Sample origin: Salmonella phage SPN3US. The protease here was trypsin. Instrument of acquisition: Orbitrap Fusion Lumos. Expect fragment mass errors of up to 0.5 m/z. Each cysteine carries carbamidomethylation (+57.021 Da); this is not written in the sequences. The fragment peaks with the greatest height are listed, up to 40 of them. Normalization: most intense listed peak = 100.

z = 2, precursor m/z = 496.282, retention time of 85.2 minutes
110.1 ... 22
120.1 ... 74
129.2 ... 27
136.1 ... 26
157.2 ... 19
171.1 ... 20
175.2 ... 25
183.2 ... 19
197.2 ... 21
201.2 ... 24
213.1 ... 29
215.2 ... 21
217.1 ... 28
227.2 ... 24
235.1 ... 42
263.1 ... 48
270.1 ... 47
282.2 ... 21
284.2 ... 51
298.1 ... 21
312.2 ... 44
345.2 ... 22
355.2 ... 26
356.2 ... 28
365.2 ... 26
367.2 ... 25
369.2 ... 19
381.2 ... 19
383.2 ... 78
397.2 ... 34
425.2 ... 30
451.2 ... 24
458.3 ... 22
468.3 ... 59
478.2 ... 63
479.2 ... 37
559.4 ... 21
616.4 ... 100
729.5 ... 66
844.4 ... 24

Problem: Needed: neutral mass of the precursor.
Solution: The neutral mass is 990.549 Da, from (m/z − 1.00728) × 2.

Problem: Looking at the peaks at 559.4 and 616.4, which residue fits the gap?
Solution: The distance between the peaks is 57.0, which fits the residue mass of glycine (G), 57.0.

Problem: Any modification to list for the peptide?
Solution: No, there is none to report.

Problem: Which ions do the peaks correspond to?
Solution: 157.2: y1-H2O | 175.2: y1 | 215.2: y2-NH3 | 235.1: a2 | 263.1: b2 | 345.2: y3 | 365.2: y7^2 | 458.3: y4 | 559.4: y5 | 616.4: y6 | 729.5: y7 | 844.4: y8

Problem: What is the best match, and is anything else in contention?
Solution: {"FDLGTILGR": "99%"}

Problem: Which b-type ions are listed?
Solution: b2.

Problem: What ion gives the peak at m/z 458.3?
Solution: At m/z 458.3: y4, corresponding to the last 4 residues (ILGR), charge 1+.

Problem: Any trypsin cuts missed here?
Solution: None present.